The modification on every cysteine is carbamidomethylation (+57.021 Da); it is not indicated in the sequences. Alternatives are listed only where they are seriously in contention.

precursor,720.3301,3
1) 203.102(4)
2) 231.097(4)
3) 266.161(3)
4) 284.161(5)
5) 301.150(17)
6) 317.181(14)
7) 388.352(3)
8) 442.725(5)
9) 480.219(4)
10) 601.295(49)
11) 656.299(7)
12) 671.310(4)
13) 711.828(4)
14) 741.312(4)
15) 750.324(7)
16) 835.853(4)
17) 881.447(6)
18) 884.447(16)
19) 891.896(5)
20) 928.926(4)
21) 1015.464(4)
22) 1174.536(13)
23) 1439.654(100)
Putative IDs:
#1 FWASVEPYCADITSEEVR | toss-up, 60%
Fragment ions: 671.310 y17+++ | 1439.654 b12+ | 601.295 y5-H2O+ | 301.150 y5-H2O++ | 711.828 y12-NH3++

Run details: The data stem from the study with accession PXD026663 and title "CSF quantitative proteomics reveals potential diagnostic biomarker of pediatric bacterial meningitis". Sample organism: Homo sapiens. The sample: material: cerebrospinal fluid. The peptides result from digestion with trypsin. Spectrometer: Q Exactive. The software merged each recognised isotope cluster into one peak at charge 1.